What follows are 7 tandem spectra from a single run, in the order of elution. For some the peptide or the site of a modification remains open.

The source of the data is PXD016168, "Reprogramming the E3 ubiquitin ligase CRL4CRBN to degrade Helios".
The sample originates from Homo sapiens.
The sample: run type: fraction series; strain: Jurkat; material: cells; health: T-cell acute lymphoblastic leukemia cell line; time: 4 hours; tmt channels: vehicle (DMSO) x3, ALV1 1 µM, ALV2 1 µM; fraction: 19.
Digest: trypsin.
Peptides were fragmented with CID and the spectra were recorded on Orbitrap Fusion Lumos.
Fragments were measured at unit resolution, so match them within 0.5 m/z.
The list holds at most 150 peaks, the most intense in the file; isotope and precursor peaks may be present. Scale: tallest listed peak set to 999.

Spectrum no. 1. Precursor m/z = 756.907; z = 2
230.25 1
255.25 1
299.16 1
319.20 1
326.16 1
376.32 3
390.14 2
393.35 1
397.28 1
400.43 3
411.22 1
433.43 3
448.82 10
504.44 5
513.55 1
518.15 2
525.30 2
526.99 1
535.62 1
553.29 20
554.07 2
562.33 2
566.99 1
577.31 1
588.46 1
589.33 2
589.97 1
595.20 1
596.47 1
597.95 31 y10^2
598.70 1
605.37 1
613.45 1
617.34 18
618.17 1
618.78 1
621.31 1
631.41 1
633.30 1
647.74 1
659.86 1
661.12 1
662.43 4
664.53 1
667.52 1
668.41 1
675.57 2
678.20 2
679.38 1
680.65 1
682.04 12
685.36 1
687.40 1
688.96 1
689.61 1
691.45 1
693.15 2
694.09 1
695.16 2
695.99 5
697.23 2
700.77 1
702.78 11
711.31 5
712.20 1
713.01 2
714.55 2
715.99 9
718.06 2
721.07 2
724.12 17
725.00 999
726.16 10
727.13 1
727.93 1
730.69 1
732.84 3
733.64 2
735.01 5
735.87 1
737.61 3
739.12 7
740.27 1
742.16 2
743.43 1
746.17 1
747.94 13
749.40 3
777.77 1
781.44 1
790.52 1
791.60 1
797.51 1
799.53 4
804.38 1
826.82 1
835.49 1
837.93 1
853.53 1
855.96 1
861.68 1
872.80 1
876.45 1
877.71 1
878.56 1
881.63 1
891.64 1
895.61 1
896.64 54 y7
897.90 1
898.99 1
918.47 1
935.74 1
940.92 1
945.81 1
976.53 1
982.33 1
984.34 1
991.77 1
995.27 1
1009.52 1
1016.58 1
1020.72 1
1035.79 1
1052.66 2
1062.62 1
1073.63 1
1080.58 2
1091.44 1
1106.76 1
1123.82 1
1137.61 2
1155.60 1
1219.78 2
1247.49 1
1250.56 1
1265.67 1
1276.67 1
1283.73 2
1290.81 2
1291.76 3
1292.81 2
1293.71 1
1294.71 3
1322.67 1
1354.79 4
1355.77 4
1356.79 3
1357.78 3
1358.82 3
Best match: (ac)-M(ox)EAARPPPTAGK(tmt) (0.90)
Elemental formula: C62[13C]4H110N17[15N]O20S
Intensity explained: 6%
Source protein: Pyridine nucleotide-disulfide oxidoreductase domain-containing protein 1 (PYROXD1, Q8WU10)

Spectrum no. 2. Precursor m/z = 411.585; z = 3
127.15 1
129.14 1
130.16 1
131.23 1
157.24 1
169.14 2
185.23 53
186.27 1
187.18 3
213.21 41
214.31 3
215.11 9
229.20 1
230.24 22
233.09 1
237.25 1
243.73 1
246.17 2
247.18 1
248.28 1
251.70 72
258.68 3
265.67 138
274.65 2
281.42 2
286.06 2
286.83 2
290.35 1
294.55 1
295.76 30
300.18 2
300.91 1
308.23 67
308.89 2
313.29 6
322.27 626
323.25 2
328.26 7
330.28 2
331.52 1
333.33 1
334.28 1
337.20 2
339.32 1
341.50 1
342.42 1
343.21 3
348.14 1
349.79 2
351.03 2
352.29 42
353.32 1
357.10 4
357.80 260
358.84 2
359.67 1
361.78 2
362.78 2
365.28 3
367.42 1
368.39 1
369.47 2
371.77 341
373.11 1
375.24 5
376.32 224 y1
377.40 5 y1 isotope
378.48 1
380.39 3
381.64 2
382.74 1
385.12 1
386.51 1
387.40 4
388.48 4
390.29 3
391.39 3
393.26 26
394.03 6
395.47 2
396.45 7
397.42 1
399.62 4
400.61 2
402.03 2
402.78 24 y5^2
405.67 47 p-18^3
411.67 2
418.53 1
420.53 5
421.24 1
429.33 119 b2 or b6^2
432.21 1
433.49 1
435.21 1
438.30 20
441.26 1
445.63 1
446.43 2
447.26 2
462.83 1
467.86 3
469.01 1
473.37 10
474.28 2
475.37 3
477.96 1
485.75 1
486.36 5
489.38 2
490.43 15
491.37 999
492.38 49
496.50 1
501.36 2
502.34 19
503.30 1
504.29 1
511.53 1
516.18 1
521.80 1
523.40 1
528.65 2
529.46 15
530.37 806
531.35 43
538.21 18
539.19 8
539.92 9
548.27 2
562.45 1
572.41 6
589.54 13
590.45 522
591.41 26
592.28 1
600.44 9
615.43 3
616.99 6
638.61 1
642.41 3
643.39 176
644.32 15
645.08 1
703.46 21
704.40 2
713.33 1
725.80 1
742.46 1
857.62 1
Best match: (tmt)-QAQSVNK(tmt) (0.90)
Elemental formula: C47[13C]8H95N13[15N]2O16
Intensity explained: 8%
Source protein: Nebulin-related-anchoring protein (NRAP, Q86VF7)

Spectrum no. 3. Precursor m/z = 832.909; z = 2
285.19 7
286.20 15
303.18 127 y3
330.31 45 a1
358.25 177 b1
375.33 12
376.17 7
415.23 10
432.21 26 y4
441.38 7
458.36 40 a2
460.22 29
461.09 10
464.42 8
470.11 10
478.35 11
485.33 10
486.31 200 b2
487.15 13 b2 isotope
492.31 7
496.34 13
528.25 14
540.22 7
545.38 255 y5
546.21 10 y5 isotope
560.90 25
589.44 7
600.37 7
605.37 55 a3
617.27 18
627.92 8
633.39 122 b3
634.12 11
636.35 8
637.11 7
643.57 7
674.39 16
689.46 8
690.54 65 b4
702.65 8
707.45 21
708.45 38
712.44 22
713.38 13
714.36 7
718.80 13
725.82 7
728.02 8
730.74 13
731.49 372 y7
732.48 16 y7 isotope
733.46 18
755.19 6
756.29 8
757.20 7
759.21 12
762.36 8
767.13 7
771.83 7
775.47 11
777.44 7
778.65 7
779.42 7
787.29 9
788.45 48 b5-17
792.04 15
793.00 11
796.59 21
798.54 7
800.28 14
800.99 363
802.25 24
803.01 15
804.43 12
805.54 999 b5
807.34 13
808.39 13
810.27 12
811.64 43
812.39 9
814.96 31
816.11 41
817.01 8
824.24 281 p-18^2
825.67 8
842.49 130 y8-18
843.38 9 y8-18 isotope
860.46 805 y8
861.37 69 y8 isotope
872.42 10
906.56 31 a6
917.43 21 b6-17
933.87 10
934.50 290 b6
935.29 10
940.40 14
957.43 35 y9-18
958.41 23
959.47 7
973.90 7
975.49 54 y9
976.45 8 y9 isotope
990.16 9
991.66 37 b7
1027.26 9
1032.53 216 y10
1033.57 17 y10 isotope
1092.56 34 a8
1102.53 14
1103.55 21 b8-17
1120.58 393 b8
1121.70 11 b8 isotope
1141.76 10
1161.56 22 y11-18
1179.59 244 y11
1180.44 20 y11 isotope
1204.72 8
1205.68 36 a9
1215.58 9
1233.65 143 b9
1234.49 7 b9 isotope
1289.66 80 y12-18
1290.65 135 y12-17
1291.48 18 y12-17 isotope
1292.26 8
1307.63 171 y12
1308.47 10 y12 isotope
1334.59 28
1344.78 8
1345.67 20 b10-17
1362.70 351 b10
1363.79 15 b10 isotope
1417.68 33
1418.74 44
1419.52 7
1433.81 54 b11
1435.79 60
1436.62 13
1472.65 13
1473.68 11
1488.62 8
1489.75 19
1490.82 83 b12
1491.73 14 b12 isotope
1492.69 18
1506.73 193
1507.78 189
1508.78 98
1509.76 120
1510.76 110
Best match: (tmt)-QQFGDEGELEAGR (0.99)
Elemental formula: C67[13C]4H110N19[15N]O26
Intensity explained: 73%
Source protein: CREB/ATF bZIP transcription factor (CREBZF, Q9NS37)

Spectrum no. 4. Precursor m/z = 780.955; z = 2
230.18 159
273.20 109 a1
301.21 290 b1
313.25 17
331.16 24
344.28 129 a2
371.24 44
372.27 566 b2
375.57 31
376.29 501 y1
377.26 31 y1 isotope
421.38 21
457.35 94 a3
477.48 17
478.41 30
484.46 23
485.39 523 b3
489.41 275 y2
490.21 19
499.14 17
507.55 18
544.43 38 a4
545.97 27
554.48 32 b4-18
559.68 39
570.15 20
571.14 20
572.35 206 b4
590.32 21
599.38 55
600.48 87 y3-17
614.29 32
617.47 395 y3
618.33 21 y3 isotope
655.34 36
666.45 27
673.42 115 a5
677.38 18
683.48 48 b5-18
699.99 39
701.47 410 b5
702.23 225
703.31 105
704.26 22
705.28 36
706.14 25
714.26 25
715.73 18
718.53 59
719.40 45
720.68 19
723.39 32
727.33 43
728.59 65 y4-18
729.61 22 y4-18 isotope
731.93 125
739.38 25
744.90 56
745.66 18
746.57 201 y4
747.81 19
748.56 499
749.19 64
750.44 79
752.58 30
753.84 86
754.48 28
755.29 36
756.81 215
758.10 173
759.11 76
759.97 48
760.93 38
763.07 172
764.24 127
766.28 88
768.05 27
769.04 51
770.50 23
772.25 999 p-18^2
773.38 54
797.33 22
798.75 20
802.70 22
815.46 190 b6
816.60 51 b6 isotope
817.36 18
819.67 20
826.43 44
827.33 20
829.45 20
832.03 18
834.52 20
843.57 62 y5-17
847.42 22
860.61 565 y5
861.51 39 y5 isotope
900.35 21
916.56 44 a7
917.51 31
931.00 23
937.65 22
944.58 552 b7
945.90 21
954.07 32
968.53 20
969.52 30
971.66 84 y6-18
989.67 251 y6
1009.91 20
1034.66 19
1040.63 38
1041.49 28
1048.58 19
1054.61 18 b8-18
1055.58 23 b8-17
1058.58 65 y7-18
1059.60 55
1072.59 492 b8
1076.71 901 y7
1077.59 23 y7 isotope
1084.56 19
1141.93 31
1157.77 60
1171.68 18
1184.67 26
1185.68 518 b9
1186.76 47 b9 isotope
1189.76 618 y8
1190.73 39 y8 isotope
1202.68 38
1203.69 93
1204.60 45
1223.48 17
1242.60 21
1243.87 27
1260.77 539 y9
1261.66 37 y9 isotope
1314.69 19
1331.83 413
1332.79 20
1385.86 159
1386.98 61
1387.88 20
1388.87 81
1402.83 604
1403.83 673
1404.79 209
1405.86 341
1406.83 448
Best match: (tmt)-AALSENEQLK(tmt) (0.99)
Elemental formula: C62[13C]8H119N15[15N]2O22
Intensity explained: 57%
Source protein: Cyclic AMP-dependent transcription factor ATF-6 alpha (ATF6, P18850)

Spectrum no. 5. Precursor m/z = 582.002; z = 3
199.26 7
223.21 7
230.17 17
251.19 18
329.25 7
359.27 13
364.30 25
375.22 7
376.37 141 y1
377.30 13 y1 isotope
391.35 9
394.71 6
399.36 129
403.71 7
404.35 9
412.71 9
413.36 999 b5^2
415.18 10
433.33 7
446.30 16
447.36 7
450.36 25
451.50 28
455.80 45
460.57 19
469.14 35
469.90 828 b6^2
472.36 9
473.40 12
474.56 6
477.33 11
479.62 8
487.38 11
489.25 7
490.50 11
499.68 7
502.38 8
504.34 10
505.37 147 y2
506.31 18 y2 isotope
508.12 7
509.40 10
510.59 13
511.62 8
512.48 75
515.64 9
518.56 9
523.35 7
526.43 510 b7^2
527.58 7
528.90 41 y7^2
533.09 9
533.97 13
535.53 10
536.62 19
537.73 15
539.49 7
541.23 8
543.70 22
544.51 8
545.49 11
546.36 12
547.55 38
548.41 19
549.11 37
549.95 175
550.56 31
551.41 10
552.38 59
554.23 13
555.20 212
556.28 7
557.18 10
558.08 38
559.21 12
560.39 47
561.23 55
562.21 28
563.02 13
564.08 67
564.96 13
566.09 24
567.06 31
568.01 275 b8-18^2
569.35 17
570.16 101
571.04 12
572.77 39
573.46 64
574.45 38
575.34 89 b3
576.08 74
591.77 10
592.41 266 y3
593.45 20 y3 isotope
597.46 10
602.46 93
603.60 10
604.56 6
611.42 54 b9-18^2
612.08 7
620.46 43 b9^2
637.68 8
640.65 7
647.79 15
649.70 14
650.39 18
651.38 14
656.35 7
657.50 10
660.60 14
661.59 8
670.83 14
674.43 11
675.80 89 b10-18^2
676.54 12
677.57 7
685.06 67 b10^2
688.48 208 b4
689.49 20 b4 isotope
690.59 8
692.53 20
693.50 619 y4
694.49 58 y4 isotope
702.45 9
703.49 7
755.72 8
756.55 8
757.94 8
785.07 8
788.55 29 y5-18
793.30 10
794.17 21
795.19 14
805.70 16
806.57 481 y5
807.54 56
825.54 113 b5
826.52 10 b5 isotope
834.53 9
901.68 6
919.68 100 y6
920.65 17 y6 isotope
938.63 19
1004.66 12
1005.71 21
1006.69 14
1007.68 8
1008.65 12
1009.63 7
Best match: (tmt)-SEELHIITSEK(tmt) (0.99)
Elemental formula: C71[13C]8H132N16[15N]2O25
Intensity explained: 66%
Source protein: Centromere-associated protein E (CENPE, Q02224)

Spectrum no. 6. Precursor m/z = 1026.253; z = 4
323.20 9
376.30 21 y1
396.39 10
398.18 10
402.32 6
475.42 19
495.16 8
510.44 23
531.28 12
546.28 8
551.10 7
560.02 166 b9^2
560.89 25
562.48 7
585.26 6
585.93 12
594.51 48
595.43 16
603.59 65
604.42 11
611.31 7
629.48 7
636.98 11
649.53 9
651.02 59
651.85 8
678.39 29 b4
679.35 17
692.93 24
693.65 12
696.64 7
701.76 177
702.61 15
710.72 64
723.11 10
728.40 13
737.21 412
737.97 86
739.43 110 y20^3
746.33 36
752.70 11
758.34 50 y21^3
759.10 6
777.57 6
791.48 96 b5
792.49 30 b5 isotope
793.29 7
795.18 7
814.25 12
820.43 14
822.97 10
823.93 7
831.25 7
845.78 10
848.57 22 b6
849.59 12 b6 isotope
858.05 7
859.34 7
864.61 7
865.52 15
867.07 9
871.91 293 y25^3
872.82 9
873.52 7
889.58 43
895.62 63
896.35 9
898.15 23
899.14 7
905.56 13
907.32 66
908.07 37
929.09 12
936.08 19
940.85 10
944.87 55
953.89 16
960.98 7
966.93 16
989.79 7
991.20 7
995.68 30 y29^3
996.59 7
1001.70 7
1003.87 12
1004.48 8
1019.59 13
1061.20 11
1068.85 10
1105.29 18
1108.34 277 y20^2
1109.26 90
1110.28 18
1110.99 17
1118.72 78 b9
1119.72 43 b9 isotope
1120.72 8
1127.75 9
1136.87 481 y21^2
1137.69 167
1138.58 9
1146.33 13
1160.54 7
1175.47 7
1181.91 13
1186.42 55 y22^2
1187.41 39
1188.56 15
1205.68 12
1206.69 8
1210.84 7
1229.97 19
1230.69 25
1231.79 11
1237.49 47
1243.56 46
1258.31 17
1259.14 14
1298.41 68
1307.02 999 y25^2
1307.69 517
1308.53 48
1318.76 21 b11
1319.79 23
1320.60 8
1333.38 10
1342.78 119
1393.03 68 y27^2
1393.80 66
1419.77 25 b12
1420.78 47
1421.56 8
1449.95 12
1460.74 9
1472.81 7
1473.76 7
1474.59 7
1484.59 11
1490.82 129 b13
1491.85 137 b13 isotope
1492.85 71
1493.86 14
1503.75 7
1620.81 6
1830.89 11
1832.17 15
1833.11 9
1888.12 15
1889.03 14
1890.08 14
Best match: (tmt)-GDEFLGGNVSLTAPGSVGPPDESHPGSSDSSASQSSVK(tmt) (0.99)
Elemental formula: C167[13C]8H275N45[15N]2O66
Intensity explained: 46%
Source protein: A-kinase anchor protein 10, mitochondrial (AKAP10, O43572)

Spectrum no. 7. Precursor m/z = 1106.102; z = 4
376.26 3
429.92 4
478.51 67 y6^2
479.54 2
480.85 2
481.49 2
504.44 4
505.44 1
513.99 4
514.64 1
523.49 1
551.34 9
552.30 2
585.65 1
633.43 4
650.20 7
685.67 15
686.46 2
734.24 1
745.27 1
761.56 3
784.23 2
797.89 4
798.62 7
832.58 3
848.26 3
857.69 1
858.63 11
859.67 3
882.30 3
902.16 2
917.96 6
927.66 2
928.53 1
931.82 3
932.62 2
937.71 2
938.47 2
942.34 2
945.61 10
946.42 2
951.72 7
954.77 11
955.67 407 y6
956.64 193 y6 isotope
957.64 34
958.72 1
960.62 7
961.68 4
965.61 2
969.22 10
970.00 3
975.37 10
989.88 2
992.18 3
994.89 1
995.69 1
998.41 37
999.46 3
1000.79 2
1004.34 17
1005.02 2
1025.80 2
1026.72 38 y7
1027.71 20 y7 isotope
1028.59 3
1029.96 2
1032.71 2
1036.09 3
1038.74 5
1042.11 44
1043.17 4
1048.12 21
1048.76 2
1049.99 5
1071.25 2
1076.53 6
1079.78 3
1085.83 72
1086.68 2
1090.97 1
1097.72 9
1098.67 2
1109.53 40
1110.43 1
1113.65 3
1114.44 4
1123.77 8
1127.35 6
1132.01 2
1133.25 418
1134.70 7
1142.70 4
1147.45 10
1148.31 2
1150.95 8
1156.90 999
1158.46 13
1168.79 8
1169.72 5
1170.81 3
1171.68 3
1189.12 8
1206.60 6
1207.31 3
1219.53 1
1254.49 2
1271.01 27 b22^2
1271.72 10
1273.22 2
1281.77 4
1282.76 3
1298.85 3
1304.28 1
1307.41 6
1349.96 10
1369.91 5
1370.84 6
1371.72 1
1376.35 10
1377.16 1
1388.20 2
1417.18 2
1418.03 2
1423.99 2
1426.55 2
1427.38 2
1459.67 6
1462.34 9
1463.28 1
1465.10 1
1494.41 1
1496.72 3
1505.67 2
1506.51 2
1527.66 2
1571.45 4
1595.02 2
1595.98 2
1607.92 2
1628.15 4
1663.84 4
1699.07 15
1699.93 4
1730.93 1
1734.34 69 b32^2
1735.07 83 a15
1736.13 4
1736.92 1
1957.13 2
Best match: (tmt)-SPHPAIQPLQAPQPAVHVQGQEPLTASMLAAAPPQEQK(tmt) (0.60)